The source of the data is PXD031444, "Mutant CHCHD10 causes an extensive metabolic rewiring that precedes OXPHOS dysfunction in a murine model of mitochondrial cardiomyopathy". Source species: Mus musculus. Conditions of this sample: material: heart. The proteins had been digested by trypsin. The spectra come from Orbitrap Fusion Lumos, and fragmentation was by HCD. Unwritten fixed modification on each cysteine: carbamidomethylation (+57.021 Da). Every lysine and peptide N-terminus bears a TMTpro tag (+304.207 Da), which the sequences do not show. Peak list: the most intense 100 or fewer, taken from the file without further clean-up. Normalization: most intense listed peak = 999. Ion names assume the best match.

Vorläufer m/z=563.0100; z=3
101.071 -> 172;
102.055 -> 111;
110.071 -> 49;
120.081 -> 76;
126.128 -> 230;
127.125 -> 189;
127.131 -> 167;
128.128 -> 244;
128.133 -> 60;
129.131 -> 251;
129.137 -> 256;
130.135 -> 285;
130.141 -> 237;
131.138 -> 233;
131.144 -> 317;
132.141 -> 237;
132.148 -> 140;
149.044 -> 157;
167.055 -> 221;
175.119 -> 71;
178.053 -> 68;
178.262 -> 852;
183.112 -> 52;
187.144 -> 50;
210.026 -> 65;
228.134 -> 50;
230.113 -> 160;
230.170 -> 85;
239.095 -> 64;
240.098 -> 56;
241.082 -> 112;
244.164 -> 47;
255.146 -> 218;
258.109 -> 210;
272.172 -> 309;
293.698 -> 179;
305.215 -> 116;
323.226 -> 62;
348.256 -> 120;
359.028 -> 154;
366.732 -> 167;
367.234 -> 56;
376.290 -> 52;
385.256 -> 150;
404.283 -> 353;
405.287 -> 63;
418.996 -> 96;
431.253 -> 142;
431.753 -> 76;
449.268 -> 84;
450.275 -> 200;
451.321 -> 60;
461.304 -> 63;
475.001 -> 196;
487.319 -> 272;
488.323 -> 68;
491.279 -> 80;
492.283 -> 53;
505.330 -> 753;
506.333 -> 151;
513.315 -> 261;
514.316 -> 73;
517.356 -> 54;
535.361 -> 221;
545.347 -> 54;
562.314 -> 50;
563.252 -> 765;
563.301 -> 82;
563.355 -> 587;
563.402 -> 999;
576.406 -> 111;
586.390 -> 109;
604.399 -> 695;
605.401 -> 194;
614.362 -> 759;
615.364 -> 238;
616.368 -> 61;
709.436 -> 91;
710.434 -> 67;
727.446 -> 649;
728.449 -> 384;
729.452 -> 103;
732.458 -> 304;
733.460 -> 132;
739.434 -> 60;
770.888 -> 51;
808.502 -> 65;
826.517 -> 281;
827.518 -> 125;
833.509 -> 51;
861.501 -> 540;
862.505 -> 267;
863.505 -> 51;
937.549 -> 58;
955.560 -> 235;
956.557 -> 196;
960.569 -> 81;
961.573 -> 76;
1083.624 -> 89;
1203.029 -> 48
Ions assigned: y5 at 614.362, b2 at 505.330, b3 at 604.399, y6 at 727.446, b5 at 861.501, y6 iso1 at 728.449, b1 at 404.283, reporter at 131.144, y2 at 272.172, b4 at 732.458, reporter at 130.135, y7 at 826.517, b2-H2O at 487.319, b5 iso1 at 862.505, y4 at 513.315, reporter at 129.137, reporter at 129.131, reporter at 128.128, y5 iso1 at 615.364, reporter at 132.141, reporter at 130.141, y8 at 955.560, reporter at 131.138, reporter at 126.128, y2-NH3 at 255.146, internal QE at 258.109, y8 iso1 at 956.557, b3 iso1 at 605.401, reporter at 127.125, imm Q at 101.071, reporter at 127.131, internal TQ at 230.113, b2 iso1 at 506.333, y3 at 385.256, reporter at 132.148, b4 iso1 at 733.460, y7 iso1 at 827.518, tag ion at 305.215, imm E at 102.055, a3 at 576.406, b3-H2O at 586.390, y6 iso2 at 729.452, y6-H2O at 709.436, y9 at 1083.624, b6 at 960.569, b6 iso1 at 961.573, y4 iso1 at 514.316, y1 at 175.119, b2-H2O iso1 at 488.323, y6-H2O iso1 at 710.434, y7-H2O at 808.502, b1 iso1 at 405.287, y5 iso2 at 616.368, reporter at 128.133, y8-H2O at 937.549, internal QE-H2O at 240.098, a1 at 376.290, b5 iso2 at 863.505, a5 at 833.509, internal VQ at 228.134
Match: VTVQEVLTQLPR
Estimated probability: 0.99
Monoisotopic mass: 1686.0001 Da
Source protein: Focadhesin (Focad, A2AKG8)
Position in protein: 1721-1732